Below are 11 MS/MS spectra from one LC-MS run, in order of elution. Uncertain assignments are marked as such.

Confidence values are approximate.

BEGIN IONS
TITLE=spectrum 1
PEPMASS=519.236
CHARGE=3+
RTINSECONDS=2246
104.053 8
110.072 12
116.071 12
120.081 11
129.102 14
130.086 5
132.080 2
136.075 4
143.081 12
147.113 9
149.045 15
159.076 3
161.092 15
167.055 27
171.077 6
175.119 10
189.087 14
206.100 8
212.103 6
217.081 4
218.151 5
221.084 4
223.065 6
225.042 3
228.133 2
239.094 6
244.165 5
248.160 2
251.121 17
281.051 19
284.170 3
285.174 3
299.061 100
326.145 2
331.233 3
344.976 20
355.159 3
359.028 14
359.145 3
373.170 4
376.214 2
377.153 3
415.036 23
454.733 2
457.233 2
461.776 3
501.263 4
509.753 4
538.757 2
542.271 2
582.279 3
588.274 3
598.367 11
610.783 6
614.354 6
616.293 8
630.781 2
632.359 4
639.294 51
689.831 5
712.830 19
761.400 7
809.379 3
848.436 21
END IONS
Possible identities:
1. MFGGSGTSSRPS(+27.99)SNR [0.35]
2. MFGGSGTSSRPSS(+27.99)NR [0.35]
3. MFGGSGTS(+27.99)SRPSSNR [0.05]
4. MFGGSGTSS(+27.99)RPSSNR [0.05]
Identified fragments, taking the likeliest candidate:
y1	175.119
y5	588.274
y10++	538.757
y11++	582.279
y12++	610.783
y13++	639.294
y14++	712.830
y13-NH3++	630.781
a2	251.121
M immonium	104.053
F immonium	120.081

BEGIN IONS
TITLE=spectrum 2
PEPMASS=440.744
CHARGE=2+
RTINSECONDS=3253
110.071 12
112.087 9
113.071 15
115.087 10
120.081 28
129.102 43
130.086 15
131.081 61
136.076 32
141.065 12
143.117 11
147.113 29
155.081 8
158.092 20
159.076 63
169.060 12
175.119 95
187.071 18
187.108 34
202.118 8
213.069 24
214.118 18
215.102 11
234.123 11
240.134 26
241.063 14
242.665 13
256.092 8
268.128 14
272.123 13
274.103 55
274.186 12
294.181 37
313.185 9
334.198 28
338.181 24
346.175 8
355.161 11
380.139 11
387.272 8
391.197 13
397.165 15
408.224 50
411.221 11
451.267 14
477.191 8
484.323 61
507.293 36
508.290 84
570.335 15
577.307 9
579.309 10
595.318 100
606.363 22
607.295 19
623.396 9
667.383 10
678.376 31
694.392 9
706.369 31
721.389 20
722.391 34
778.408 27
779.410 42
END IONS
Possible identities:
1. C(+39.99)PRPLVR [0.75]
Identified fragments:
y1	175.119
y2	274.186
y3	387.272
y4	484.323
y4++	242.665
b2	241.063
b3	397.165
b5	607.295
b6	706.369
y1-NH3	158.092
y5-NH3	623.396
b3-NH3	380.139
b4-NH3	477.191
a2	213.069
a5	579.309
a6	678.376
R-NH3 immonium	112.087

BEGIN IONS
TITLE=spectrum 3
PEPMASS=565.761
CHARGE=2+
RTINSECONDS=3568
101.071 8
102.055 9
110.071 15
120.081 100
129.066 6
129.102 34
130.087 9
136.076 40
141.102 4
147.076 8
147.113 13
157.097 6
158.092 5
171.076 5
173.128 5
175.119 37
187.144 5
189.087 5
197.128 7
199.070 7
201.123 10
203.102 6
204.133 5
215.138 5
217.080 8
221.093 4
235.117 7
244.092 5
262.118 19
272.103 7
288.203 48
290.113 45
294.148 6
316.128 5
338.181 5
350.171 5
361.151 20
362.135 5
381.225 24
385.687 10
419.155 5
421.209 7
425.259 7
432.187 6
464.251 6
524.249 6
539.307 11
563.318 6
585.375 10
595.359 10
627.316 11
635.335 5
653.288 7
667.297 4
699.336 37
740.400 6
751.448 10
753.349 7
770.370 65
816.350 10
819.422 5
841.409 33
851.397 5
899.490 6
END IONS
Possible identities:
1. (+27.99)-NFAAC(+57.02)NHLR [0.90]
Identified fragments:
y1	175.119
y2	288.203
y3	425.259
y4	539.307
y5	699.336
y5++	350.171
y6	770.370
y6++	385.687
y7	841.409
y7++	421.209
b2	290.113
b3	361.151
b4	432.187
y1-NH3	158.092
y6-NH3	753.349
b2-H2O	272.103
a2	262.118
H immonium	110.071
F immonium	120.081

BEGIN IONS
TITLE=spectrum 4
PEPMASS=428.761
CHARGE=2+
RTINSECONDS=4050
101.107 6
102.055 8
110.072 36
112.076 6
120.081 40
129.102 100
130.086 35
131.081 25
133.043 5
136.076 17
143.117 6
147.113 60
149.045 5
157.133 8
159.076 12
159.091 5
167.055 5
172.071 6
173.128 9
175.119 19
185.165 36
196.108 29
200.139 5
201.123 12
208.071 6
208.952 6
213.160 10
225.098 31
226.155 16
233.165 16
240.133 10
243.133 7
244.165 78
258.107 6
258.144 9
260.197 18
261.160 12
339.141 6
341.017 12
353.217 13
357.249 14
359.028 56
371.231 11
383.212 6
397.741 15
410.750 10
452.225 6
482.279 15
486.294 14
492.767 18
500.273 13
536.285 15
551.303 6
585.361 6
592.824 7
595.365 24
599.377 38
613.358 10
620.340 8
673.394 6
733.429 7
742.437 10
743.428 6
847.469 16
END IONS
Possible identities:
1. (+27.99)-TKLELPK [0.80]
2. T(+27.99)KLELPK [0.10]
Identified fragments, taking the likeliest candidate:
y1	147.113
y2	244.165
y3	357.249
y4	486.294
y5	599.377
b2	258.144
b3	371.231
b4	500.273
b5	613.358
y1-H2O	129.102
y1-NH3	130.086
y2-H2O	226.155
b2-H2O	240.133
b3-H2O	353.217
a1	102.055
a5	585.361
K immonium	101.107

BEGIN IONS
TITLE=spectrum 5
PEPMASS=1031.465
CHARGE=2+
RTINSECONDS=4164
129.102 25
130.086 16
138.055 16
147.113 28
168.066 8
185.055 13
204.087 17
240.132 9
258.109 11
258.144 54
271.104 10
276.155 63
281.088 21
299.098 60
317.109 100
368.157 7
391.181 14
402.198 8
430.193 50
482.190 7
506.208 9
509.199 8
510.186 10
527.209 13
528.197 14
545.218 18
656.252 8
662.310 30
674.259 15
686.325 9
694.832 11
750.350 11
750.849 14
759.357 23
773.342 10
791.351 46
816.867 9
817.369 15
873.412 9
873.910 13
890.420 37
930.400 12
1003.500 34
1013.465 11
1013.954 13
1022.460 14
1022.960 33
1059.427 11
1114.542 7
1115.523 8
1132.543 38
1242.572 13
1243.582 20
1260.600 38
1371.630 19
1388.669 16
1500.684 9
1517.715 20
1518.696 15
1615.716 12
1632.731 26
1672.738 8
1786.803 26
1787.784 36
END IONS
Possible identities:
1. (+27.99)-SSNLDEQQELVERDDEK [0.90]
Identified fragments:
y1	147.113
y2	276.155
y3	391.181
y4	506.208
y5	662.310
y6	791.351
y7	890.420
y8	1003.500
y9	1132.543
y10	1260.600
y11	1388.669
y11++	694.832
y12	1517.715
y12++	759.357
y13	1632.731
y13++	816.867
y14++	873.412
b3	317.109
b4	430.193
b5	545.218
b6	674.259
b9	1059.427
y1-H2O	129.102
y1-NH3	130.086
y2-H2O	258.144
y6-H2O	773.342
y9-H2O	1114.542
y9-NH3	1115.523
y10-NH3	1243.582
y11-NH3	1371.630
y11-NH3++	686.325
y12-NH3	1500.684
y12-H2O++	750.350
y12-NH3++	750.849
y13-NH3	1615.716
b2-H2O	185.055
b3-H2O	299.098
b5-H2O	527.209
b5-NH3	528.197
b6-H2O	656.252
a4	402.198
prec-H2O++	1022.460
prec-NH3++	1022.960
int EQ	258.109
y13++ M+1	817.369
y14++ M+1	873.910

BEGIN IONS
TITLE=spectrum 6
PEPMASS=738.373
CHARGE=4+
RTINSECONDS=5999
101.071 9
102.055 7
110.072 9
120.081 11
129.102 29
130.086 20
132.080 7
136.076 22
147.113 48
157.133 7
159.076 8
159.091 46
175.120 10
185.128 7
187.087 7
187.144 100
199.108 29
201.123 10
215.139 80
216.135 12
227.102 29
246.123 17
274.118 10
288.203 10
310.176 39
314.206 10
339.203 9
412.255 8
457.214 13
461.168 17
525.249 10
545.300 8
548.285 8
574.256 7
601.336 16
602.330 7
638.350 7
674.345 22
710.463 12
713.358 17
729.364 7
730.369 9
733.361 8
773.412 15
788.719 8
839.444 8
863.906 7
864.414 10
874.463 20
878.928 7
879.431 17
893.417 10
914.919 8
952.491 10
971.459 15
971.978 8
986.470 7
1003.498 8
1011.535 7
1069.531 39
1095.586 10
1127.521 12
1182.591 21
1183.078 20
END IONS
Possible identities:
1. TLVSWPEPVSKPESASKPHGYVLC(+47.98)YK [0.40]
Identified fragments:
y1	147.113
y2	310.176
y3	461.168
y4	574.256
y7	893.417
y9	1127.521
y15++	863.906
y17++	971.459
y19++	1069.531
y19+++	713.358
y21++	1182.591
y21+++	788.719
b2	215.139
b3	314.206
y1-H2O	129.102
y1-NH3	130.086
b18-NH3++	952.491
a2	187.144
int SA	159.076
int PE-CO	199.108
int SK	216.135
int PE	227.102
int SW-CO	246.123
int SW	274.118
int PVSK	412.255
int PEPVSK	638.350
E immonium	102.055
H immonium	110.072
Y immonium	136.076
W immonium	159.091
y15++ M+1	864.414

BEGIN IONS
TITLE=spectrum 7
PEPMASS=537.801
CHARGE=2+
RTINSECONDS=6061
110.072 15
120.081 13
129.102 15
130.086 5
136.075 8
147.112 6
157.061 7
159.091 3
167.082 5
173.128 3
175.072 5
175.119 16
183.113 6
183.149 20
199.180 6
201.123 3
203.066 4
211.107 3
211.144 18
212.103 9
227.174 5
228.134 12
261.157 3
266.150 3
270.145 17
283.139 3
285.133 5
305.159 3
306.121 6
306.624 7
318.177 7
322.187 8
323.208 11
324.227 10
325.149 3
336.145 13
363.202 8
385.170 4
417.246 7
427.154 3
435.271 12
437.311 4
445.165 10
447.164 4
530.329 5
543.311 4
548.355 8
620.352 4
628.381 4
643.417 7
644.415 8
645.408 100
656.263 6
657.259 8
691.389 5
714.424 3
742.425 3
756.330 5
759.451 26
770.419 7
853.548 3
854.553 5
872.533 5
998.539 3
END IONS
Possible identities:
1. (+27.99)-SSLNPILFR [0.60]
2. S(+27.99)SLNPILFR [0.15]
3. SS(+27.99)LNPILFR [0.15]
Identified fragments, taking the likeliest candidate:
y1	175.119
y2	322.187
y3	435.271
y4	548.355
y5	645.408
y5++	323.208
y6	759.451
y7	872.533
b2	203.066
y2-NH3	305.159
y5-NH3	628.381
y6-NH3	742.425
a2	175.072
int PIL	324.227
F immonium	120.081

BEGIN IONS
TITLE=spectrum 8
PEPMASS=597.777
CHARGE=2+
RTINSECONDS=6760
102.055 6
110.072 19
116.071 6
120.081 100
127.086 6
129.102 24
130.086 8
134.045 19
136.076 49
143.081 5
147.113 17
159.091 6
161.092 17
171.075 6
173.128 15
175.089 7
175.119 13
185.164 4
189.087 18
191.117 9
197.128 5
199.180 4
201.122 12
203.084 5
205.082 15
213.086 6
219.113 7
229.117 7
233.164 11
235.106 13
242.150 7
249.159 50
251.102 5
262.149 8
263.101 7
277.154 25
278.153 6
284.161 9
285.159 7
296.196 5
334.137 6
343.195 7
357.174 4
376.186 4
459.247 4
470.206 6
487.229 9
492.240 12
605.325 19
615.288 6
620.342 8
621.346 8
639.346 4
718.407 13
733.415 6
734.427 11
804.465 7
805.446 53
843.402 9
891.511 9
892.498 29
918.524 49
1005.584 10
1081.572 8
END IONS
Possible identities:
1. AMGNLQIDFAD [0.85]
Identified fragments:
y1	134.045
y2	205.082
b2	203.084
b5	487.229
b6	615.288
b8	843.402
y3-H2O	334.137
b5-NH3	470.206
a2	175.089
int QID	357.174
int IDF	376.186
F immonium	120.081

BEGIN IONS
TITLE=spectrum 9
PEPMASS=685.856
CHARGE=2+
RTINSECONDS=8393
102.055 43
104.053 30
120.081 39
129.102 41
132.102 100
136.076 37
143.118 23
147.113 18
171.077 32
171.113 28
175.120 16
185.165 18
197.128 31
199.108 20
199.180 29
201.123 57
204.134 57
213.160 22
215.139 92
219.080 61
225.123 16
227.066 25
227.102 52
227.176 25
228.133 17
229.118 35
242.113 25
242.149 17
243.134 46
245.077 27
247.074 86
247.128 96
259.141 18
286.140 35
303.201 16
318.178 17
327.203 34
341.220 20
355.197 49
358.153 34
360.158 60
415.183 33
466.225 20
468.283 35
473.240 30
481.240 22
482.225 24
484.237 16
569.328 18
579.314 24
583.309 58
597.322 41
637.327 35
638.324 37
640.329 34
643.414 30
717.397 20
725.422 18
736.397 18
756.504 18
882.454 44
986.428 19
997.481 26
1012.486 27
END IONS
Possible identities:
1. ELPSGLLDGLEDL [0.99]
Identified fragments:
y1	132.102
y2	247.128
b2	243.134
b5	484.237
b6	597.322
b9	882.454
y2-H2O	229.118
b2-H2O	225.123
b5-H2O	466.225
b6-H2O	579.314
a1	102.055
a2	215.139
a6	569.328
int PSG	242.113
int LDG	286.140
int LPSG	355.197
int DGLE	415.183
int PSGLL	468.283
int PSGLLD	583.309

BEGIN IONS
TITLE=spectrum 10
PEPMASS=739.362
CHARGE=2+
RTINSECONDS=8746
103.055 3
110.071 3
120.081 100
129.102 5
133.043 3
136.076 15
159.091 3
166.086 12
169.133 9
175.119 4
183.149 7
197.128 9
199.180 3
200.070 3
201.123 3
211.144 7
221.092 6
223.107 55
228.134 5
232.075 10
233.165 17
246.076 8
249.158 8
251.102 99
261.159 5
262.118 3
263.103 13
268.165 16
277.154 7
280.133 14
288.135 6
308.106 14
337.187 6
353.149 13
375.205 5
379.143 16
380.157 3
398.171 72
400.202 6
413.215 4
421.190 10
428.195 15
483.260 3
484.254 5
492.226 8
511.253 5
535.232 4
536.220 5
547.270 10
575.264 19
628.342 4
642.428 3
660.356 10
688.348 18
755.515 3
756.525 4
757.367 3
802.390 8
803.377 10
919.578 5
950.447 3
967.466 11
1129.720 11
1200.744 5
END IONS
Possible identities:
1. SYFIPVAC(+57.02)FLNF [0.65]
Identified fragments:
y1	166.086
y2	280.133
y8	967.466
b2	251.102
b3	398.171
b4	511.253
y2-H2O	262.118
y2-NH3	263.103
y3-H2O	375.205
y8-NH3	950.447
b3-H2O	380.157
a2	223.107
a4	483.260
int PV-CO	169.133
int IP-CO	183.149
int PV	197.128
int IP	211.144
int LN	228.134
int AC(+57.02)	232.075
int FI-CO	233.165
int FI	261.159
int PVA	268.165
int C(+57.02)F	308.106
int AC(+57.02)F	379.143
int C(+57.02)FL	421.190
int PVAC(+57.02)	428.195
int AC(+57.02)FL	492.226
int C(+57.02)FLN	535.232
int PVAC(+57.02)F	575.264
int PVAC(+57.02)FL	688.348
F immonium	120.081
C(cam) immonium	133.043
Y immonium	136.076

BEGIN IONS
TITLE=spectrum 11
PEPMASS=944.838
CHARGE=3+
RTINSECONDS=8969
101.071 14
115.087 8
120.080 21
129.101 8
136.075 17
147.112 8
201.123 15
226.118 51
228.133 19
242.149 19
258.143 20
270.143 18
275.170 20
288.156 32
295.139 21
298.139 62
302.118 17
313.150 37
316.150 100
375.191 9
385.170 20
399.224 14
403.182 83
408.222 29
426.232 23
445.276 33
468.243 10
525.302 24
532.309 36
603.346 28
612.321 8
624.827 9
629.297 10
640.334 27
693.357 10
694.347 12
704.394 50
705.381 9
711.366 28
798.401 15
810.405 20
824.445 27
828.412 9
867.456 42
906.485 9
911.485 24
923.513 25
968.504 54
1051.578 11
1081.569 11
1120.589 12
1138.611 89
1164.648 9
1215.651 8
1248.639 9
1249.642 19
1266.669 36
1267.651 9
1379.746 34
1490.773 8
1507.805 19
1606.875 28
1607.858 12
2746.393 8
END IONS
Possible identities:
1. (+27.99)-SSLSPQSLVDAIVQLQGLTYTASGIQK [0.75]
2. S(+27.99)SLSPQSLVDAIVQLQGLTYTASGIQK [0.05]
3. SS(+27.99)LSPQSLVDAIVQLQGLTYTASGIQK [0.05]
Identified fragments, taking the likeliest candidate:
y1	147.112
y2	275.170
y4	445.276
y5	532.309
y6	603.346
y7	704.394
y8	867.456
y9	968.504
y11	1138.611
y12	1266.669
y13	1379.746
y14	1507.805
y15	1606.875
y23++	1215.651
b3	316.150
b4	403.182
b8	828.412
y1-H2O	129.101
y2-NH3	258.143
y11-H2O	1120.589
y12-NH3	1249.642
y12-H2O++	624.827
y14-NH3	1490.773
b3-H2O	298.139
b4-H2O	385.170
b8-H2O	810.405
a3	288.156
int SL	201.123
int PQ	226.118
int VQ	228.133
int QL	242.149
int SPQ-H2O	295.139
int SPQ	313.150
int LVDA	399.224
int LSPQ	426.232
int PQSLV	525.302
int PQSLVD	640.334
Q immonium	101.071
Y immonium	136.075

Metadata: The origin of the sample is Mus musculus. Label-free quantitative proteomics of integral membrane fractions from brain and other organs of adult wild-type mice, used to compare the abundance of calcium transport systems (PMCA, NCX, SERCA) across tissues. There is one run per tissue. The sample: genotype: wild type; material: spleen; extract: integral membrane fraction (carbonate-extracted); time: adult. The proteins were cleaved with trypsin.